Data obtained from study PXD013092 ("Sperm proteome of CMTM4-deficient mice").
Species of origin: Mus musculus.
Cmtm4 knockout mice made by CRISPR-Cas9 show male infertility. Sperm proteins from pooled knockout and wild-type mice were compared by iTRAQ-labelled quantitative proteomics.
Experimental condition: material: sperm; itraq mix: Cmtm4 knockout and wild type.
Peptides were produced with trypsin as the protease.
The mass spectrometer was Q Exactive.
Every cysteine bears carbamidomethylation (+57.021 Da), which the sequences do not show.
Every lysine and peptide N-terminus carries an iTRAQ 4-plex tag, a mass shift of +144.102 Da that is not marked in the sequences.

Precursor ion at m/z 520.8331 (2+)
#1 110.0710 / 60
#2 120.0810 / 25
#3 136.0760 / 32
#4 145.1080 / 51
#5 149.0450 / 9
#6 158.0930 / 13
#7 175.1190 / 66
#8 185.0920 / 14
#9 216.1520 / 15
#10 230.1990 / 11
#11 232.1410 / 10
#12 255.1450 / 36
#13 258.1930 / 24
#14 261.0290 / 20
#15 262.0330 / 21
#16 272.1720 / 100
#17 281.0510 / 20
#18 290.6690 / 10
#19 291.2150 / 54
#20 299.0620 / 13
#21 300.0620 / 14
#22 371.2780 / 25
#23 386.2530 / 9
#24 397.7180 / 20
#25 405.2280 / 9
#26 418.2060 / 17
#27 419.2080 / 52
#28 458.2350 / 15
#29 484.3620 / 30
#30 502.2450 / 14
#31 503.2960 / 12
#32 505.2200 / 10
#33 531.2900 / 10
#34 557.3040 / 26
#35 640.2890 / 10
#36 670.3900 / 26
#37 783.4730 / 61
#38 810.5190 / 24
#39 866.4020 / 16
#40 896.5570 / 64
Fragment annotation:
| m/z | ion |
|---|---|
| 175.12 | y1 |
| 272.17 | y2 |
| 458.24 | y4 |
| 557.30 | y5 |
| 670.39 | y6 |
| 783.47 | y7 |
| 258.19 | b1 |
| 371.28 | b2 |
| 484.36 | b3 |
| 158.09 | y1-NH3 |
| 255.15 | y2-NH3 |
| 230.20 | a1 |
| 145.11 | cleaved tag |
Best match: ILLVGEPR (99%)
Mods: only the fixed ones | Monoisotopic mass: 1039.6512 Da | Precursor mass error: +0.5 ppm | Backbone bonds with an ion: 6 of 7 | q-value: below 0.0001 | Protein's organism: Mus musculus | Neutral mass: 1039.652 Da | Order not fixed by the main ion series: G5-E6